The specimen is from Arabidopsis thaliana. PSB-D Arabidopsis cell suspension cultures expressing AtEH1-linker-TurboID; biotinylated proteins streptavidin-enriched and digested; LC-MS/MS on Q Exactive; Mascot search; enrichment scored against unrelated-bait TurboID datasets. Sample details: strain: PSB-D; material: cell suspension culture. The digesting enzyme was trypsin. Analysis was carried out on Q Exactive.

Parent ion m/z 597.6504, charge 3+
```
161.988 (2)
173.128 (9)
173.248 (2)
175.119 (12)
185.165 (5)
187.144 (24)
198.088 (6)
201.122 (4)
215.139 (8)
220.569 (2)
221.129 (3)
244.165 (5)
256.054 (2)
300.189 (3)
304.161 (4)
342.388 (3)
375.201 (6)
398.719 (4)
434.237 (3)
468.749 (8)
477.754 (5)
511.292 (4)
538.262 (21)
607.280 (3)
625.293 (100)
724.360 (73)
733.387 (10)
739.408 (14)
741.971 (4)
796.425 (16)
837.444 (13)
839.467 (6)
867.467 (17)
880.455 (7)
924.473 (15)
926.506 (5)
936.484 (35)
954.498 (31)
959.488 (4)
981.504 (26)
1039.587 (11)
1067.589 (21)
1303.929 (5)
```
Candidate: GVRPESIGASLVSYAER, 99%
PTMs: none
Molecular formula: C77H127N23O26
Theoretical neutral mass: 1789.9323 Da
Mass error: -1.6 ppm
Bond coverage: 10 of 16
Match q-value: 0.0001
Organism: Arabidopsis thaliana
Observed mass: 1789.929 Da
Residues the ladder does not order: G1-I7
Labelled peaks: 173.128 (internal SI-CO); 175.119 (y1+); 201.122 (internal SI); 300.189 (internal SLV); 304.161 (y2+); 375.201 (y3+); 398.719 (b8++); 434.237 (b9++); 468.749 (b10-H2O++); 477.754 (b10++); 538.262 (y4+); 607.280 (y5-H2O+); 625.293 (y5+); 724.360 (y6+); 739.408 (b7+); 796.425 (b8+); 837.444 (y7+); 839.467 (a9+); 867.467 (b9+); 924.473 (y8+); 926.506 (a10+); 936.484 (b10-H2O+); 954.498 (b10+); 1039.587 (a11+); 1067.589 (b11+)